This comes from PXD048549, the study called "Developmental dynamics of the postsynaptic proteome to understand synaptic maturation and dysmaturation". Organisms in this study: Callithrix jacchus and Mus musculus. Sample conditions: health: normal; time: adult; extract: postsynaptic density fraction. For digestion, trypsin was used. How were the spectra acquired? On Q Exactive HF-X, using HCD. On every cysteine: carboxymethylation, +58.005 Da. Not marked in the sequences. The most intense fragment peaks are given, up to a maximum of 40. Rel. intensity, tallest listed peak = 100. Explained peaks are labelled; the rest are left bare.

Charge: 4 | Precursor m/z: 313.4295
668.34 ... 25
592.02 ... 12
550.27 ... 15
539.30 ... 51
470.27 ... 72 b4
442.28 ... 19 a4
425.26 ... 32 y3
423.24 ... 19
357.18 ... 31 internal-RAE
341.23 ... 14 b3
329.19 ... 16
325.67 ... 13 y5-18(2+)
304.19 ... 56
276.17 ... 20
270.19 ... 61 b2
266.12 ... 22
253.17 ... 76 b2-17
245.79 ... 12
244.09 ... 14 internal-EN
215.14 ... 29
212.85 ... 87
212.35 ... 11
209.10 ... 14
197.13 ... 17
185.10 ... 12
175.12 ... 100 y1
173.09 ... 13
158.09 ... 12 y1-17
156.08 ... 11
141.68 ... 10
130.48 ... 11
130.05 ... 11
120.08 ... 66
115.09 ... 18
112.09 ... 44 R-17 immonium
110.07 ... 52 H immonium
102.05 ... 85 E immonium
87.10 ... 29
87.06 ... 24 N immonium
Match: LRAEIENLHR
Confidence in the match: 0.99
Lower-ranked matches: nothing close
Calculated mass: 1249.6891 Da; Precursor error: -0.2 ppm; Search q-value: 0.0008; Protein match: Myelin-oligodendrocyte glycoprotein (MOG, Q29ZQ1); Precursor neutral mass: 1249.689 Da; Residues whose order the peaks leave open: L1-R2, I5-N7, L8-H9